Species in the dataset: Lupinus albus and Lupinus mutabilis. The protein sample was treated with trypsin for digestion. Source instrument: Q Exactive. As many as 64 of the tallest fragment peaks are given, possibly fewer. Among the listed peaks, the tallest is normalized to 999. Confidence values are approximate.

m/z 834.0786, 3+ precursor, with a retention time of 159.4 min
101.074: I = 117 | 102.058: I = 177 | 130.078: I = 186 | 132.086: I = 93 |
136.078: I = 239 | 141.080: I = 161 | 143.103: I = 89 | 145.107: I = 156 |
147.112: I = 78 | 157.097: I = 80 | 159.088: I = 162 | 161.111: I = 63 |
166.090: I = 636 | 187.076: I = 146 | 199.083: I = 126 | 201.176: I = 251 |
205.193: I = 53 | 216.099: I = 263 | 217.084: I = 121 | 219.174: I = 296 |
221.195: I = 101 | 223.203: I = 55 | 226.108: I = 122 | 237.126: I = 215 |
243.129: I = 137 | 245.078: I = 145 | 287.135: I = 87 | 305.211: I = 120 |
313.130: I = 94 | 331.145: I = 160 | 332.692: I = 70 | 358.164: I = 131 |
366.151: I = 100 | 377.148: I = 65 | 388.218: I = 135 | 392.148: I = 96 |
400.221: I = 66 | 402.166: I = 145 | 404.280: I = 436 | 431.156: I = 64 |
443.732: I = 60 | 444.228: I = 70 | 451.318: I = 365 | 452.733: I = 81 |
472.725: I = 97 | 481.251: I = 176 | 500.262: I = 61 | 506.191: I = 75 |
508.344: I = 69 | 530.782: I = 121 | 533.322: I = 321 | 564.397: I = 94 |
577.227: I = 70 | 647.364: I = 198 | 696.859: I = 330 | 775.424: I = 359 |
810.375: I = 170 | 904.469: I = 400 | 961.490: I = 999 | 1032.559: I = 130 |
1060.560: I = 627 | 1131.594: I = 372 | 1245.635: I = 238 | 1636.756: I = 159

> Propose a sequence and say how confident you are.
(+304.21)-VENQEGVANFDEILANTDAF
Probability: 99%
Runners-up: none found

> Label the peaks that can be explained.
961.490,b6
1060.560,b7
404.280,b1
904.469,b5
1131.594,b8
775.424,b4
533.322,b2
1245.635,b9
237.126,y2
647.364,b3
1032.559,a7
305.211,whole tag
287.135,internal ANT
400.221,internal LANT
377.148,internal NFD